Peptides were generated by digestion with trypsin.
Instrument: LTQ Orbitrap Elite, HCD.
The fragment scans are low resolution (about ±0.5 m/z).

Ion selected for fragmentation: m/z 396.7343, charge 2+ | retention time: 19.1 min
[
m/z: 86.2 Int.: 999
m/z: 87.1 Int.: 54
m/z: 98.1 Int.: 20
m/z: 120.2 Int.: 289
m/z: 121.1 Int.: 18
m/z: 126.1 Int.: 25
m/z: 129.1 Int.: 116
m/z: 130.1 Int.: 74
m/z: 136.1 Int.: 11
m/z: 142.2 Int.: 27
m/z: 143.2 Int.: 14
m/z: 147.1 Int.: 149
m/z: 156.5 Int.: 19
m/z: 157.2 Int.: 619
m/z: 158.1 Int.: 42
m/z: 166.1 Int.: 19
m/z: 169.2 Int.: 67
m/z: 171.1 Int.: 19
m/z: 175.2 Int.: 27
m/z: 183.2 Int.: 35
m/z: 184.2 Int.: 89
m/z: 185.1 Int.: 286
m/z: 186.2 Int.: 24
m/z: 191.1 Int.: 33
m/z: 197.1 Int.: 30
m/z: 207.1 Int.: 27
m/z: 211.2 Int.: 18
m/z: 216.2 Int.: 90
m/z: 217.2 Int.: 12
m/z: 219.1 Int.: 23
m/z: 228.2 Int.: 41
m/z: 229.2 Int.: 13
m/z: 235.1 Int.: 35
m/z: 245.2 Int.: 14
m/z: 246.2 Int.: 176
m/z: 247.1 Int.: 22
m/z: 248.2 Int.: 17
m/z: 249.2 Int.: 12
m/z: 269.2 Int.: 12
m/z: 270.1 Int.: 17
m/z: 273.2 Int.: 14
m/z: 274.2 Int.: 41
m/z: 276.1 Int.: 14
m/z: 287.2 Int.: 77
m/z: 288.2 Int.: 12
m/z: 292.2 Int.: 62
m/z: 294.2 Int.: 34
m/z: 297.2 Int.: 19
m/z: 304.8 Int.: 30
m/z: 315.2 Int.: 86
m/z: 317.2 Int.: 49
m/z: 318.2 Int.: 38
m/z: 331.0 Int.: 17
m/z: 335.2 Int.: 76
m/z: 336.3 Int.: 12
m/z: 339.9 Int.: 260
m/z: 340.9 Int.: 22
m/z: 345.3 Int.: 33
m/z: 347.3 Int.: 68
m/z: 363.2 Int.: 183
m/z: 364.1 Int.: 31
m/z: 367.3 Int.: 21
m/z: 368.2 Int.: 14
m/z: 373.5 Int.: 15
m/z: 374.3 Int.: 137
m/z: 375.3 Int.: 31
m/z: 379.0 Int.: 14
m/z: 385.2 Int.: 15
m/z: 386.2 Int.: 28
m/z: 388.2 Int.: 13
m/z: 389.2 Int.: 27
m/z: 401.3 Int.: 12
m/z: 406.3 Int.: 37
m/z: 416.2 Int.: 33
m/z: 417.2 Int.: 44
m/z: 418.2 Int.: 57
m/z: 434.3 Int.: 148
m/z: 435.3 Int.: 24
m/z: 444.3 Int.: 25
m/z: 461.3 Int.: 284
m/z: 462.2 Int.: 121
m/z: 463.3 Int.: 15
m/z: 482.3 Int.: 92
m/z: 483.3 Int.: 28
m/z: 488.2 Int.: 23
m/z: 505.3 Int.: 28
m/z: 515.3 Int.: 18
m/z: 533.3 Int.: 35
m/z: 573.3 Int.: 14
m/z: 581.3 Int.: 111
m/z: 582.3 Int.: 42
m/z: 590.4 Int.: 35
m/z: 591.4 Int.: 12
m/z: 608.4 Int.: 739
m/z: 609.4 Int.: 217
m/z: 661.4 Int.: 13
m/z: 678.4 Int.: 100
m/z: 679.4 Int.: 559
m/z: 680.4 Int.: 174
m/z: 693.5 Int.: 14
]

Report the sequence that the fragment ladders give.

From precursor m/z 396.7343 and charge 2+, the neutral mass comes to 791.454 Da.

y series (read from the C-terminus; start 19.018, water plus a proton):
y1 147.1: +128.1 = K/Q
y2 246.2: +99.1 = V
y3 317.2: +71.0 = A
y4 374.3: +57.1 = G
y5 461.3: +87.0 = S
y6 608.4: +147.1 = F
y7 679.4: +71.0 = A
Subtracting the last y ion from MH+: 113.1 = L/I

LAFSGAVK matches; calculated mass 791.454 Da. The steps do not tell L from I or K from Q, so the letters chosen there are not shown by the ladders.

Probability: 99%
What each peak is: 608.4 -> y6; 157.2 -> a2; 679.4 -> y7; 120.2 -> F immonium; 185.1 -> b2; 461.3 -> y5; 609.4 -> y6 isotope; 246.2 -> y2; 680.4 -> y7 isotope; 147.1 -> y1; 374.3 -> y4; 462.2 -> y5 isotope; 129.1 -> y1-H2O; 315.2 -> b3-NH3; 317.2 -> y3; 228.2 -> y2-H2O; 590.4 -> y6-H2O; 375.3 -> y4 isotope; 444.3 -> y5-NH3